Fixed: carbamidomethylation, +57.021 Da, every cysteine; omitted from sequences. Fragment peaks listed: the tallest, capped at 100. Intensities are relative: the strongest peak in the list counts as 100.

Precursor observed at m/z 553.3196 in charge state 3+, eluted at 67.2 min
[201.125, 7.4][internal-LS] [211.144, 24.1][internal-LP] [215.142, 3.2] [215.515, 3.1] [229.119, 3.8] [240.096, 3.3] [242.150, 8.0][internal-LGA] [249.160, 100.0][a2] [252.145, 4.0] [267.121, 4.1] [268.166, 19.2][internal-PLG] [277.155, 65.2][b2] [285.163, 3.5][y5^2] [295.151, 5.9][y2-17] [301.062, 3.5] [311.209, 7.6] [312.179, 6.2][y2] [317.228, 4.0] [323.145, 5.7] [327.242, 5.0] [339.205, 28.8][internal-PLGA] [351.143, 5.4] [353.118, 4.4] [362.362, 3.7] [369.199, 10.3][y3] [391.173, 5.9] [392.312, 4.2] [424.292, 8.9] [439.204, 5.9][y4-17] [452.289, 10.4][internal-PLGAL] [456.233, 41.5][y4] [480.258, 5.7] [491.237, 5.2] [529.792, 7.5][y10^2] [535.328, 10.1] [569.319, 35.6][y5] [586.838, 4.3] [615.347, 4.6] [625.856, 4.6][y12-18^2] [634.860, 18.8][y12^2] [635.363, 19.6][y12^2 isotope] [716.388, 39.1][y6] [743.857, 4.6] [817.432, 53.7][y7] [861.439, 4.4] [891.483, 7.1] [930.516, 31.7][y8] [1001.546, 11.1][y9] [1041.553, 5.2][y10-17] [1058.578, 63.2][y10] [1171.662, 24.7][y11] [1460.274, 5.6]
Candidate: YLLPLGALTFLSGHR
Probability correct: 99%
Other possibilities: -
Modifications: none | Precursor error: +1.1 ppm | Share of listed intensity explained: 83% | Backbone bonds with an ion: 12 of 14 | Source protein: Dolichyl-diphosphooligosaccharide--protein glycosyltransferase subunit 2 (LOC113518279, A0A6J1WT97) | Taxon: Galleria mellonella | Precursor neutral mass: 1656.937 Da | Order not fixed by the main ion series: Y1-L2, H14-R15

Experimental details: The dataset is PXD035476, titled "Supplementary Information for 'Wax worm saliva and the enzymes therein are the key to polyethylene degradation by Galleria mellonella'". Sample source (organism): Galleria mellonella. The study asks whether wax worm (Galleria mellonella larva) saliva and its enzymes oxidize and depolymerize polyethylene. Saliva proteins were profiled by shotgun proteomics, and fractions from size exclusion and ion exchange chromatography were analysed to narrow down candidate oxidases. Sample details: material: saliva; time: larva; medium: beeswax. Peptides were produced with trypsin as the protease. The experiment used Q Exactive HF as its mass spectrometer.